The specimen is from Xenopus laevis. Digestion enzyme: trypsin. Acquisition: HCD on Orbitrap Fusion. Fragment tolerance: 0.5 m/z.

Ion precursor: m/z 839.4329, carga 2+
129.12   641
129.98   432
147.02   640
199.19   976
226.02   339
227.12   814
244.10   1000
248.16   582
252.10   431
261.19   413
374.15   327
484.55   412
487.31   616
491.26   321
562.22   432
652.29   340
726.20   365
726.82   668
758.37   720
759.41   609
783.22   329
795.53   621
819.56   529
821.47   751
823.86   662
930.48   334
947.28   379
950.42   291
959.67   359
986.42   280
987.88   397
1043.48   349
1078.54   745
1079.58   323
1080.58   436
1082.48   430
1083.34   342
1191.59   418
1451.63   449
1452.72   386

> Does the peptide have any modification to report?
Nope.

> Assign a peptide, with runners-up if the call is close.
IIMEIMQKEAQDTK 0.99

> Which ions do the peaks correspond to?
147.02: y1
248.16: y2
491.26: y4
562.22: y5
819.56: y7
947.28: y8
1078.54: y9
1191.59: y10
1451.63: y12
726.20: y12^2
783.22: y13^2
227.12: b2
487.31: b4
129.12: y1-H2O
199.19: a2
1079.58: y9 M+1
1452.72: y12 M+1

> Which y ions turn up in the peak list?
y1, y2, y4, y5, y7, y8, y9, y10, y12 and y13.

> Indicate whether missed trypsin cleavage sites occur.
The enzyme failed to cut after K8, giving a count of 1.

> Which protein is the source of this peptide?
Insulin-like growth factor 2 mRNA-binding protein 3-A (igf2bp3-a, O73932), residues 269 to 282; it is shared, with other genes numbering 3.